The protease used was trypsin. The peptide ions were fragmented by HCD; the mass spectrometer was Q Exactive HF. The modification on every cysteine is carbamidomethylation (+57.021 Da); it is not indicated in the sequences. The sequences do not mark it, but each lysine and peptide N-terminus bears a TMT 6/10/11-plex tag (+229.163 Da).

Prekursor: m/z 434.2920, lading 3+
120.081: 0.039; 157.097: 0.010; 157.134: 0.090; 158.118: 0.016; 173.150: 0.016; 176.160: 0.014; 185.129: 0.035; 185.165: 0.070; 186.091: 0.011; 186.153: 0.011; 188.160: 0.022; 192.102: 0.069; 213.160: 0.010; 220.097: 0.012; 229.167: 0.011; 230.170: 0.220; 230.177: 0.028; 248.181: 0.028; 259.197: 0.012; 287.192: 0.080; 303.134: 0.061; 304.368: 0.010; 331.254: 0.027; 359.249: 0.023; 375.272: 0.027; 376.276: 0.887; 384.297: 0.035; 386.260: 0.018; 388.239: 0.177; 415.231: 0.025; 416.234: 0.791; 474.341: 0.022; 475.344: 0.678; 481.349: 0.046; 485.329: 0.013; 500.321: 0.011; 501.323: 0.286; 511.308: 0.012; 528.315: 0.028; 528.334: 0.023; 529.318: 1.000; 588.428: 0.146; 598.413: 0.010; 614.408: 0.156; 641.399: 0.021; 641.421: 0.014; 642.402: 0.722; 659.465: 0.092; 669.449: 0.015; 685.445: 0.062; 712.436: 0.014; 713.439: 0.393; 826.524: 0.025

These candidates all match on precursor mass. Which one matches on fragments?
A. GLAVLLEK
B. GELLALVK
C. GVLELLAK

GELLALVK, labeled B.

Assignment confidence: 0.99
Peak identities: y1 (376.28) | y2 (475.34) | y3 (588.43) | y4 (659.47) | b1 (287.19) | b2 (416.23) | b3 (529.32) | b4 (642.40) | b5 (713.44) | b6 (826.52) | y1-NH3 (359.25) | b3-H2O (511.31) | a1 (259.20) | a2 (388.24) | a3 (501.32) | a4 (614.41) | a5 (685.45) | int. LA-CO (157.13) | int. LA (185.13) | int. LV-CO (185.17) | int. LV (213.16) | intact tag (230.17)